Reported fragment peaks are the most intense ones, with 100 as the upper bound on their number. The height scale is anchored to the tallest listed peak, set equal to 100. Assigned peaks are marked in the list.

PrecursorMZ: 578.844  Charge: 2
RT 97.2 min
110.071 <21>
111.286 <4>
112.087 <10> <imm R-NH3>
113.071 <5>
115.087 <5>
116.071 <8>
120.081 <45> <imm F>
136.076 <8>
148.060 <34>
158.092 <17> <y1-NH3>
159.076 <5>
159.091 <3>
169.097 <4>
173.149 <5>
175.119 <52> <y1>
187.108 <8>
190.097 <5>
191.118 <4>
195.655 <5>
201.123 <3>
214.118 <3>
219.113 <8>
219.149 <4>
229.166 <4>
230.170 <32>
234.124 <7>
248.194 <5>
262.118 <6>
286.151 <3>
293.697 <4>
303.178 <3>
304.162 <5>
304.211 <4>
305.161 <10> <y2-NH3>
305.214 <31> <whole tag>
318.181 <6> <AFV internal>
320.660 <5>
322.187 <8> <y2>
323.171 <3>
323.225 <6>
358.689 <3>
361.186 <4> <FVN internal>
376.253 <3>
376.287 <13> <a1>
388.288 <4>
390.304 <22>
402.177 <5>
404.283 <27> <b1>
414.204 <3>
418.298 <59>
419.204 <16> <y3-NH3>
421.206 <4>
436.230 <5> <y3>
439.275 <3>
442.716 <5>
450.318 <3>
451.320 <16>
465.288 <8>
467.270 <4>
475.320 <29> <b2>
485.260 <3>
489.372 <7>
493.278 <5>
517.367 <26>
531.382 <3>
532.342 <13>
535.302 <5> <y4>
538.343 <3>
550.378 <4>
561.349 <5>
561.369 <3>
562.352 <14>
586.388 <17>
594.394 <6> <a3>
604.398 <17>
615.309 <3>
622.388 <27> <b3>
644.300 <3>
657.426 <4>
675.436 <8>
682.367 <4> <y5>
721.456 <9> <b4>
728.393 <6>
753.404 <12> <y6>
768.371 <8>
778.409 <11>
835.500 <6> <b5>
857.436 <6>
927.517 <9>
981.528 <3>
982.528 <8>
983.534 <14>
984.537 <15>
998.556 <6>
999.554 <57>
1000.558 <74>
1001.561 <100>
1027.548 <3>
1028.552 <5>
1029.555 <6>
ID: (tmtpro)-VAFVNFR (confidence 99%)
PTMs: a TMTpro tag on the N-terminus | Calculated monoisotopic mass: 1155.6725 Da | Explained intensity: 29% | Source protein: RNA-binding protein 15 (RBM15, Q96T37) | Observed mass: 1155.673 Da

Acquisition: Organism(s): Homo sapiens. The protease used was trypsin. How were the spectra acquired? On Orbitrap Exploris 480, using HCD.